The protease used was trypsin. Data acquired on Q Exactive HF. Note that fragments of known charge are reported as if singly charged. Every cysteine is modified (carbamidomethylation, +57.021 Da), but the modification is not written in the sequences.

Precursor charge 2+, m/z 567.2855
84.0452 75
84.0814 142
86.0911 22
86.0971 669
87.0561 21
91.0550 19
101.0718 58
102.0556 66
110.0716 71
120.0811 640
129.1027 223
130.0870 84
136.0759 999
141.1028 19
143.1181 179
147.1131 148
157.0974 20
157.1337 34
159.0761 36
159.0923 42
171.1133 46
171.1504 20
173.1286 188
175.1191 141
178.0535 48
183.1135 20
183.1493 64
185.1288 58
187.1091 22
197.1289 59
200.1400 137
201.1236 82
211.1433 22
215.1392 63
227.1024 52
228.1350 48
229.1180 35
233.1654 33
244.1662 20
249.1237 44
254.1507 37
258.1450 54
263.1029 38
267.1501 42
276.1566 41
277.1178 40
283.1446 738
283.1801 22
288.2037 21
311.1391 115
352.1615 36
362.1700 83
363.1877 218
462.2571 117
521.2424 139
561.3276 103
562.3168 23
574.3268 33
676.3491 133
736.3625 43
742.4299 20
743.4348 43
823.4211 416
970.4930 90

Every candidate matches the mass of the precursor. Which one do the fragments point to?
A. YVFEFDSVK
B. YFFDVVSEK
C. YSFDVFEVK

B, namely YFFDVVSEK.

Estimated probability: 90%
Fragment ions:
E-H2O immonium 84.0452
K-NH3 immonium 84.0814
E immonium 102.0556
F immonium 120.0811
y1-H2O 129.1027
y1-NH3 130.0870
Y immonium 136.0759
y1 147.1131
internal VS 187.1091
y2-H2O 258.1450
internal FD 263.1029
y2 276.1566
a2 283.1446
b2 311.1391
internal FDV 362.1700
y3 363.1877
y4 462.2571
y5 561.3276
y6 676.3491
y7 823.4211
y8 970.4930